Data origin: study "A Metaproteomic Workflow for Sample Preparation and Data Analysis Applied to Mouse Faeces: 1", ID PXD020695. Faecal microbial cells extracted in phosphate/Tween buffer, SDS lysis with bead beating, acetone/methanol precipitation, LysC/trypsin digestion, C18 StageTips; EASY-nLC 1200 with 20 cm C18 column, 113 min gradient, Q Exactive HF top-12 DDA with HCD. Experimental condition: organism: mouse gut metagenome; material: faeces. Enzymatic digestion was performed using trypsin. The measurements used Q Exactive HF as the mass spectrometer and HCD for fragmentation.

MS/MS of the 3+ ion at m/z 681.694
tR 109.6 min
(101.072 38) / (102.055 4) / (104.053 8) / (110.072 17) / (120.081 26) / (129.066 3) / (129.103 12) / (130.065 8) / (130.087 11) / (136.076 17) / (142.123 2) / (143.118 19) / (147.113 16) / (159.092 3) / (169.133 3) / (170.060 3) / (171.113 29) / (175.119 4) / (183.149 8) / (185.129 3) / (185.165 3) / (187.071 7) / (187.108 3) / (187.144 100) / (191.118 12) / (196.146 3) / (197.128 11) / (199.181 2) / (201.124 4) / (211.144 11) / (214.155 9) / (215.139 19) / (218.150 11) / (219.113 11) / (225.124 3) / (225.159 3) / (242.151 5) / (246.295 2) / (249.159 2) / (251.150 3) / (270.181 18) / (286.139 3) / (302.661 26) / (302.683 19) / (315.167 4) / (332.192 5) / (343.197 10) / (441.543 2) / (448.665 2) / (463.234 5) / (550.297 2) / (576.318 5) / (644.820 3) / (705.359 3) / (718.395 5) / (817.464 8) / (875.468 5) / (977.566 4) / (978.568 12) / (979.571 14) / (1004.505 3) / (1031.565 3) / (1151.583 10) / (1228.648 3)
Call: TLQIGELHFEGLELMNAK - 99%
Modifications: none
Molecular formula: C91H147N23O28S
Theoretical neutral mass: 2042.0507 Da
Share of listed intensity explained: 64%
Cleavages seen: 12 of 17
Neutral mass: 2042.060 Da
Residues whose order the peaks leave open: T1-L2, I4-L7, G11-L12
Matched peaks:
m/z 147.113: y1
m/z 218.150: y2
m/z 332.192: y3
m/z 463.234: y4
m/z 576.318: y5
m/z 705.359: y6
m/z 875.468: y8
m/z 1004.505: y9
m/z 1151.583: y10
m/z 644.820: y11++
m/z 215.139: b2
m/z 343.197: b3
m/z 129.103: y1-H2O
m/z 130.087: y1-NH3
m/z 201.124: y2-NH3
m/z 315.167: y3-NH3
m/z 197.128: b2-H2O
m/z 187.144: a2
m/z 143.118: internal IG-CO
m/z 171.113: internal IG
m/z 187.071: internal GE
m/z 214.155: internal LQ-CO
m/z 242.151: internal LQ
m/z 251.150: internal LH
m/z 101.072: Imm-Q
m/z 102.055: Imm-E
m/z 104.053: Imm-M
m/z 110.072: Imm-H
m/z 120.081: Imm-F